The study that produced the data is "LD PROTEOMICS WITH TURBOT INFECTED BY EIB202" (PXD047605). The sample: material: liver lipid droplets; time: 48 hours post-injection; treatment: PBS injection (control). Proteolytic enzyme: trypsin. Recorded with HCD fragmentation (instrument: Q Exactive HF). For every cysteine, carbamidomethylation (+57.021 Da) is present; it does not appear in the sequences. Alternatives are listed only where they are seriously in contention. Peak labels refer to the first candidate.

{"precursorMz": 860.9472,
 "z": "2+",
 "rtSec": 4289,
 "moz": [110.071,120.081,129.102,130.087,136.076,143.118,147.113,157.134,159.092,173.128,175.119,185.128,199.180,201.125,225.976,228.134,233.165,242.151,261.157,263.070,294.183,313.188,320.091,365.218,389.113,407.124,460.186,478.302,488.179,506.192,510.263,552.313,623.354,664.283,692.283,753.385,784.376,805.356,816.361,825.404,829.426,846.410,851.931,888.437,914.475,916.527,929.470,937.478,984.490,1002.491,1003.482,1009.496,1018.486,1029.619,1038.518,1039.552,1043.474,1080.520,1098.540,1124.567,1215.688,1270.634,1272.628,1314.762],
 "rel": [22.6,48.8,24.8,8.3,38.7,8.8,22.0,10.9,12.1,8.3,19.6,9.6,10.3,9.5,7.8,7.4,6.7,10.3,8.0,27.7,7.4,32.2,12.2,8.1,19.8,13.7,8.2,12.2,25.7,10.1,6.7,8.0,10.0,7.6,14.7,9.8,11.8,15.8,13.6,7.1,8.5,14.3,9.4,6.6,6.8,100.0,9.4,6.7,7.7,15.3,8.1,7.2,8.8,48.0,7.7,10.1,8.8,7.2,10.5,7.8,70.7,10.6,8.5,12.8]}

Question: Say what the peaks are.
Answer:
  147.113 y1 +K
  294.183 y2 +F
  365.218 y3 +A
  478.302 y4 +L
  916.527 y9
  1029.619 y10 +L
  1215.688 y11 +W
  1314.762 y12 +V
  263.070 b2 +M[Oxidation]D
  320.091 b3 +G
  407.124 b4 +S
  506.192 b5 +V
  805.356 b7 +WL
  129.102 y1-H2O
  130.087 y1-NH3
  389.113 b4-H2O
  488.179 b5-H2O
  851.931 parent-H2O(2+)
  157.134 LA-CO internal
  185.128 LA internal
  120.081 imm. F
  159.092 imm. W

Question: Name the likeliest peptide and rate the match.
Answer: M[Oxidation]DGSVWLGPNAVLAFK
Conf.: 0.90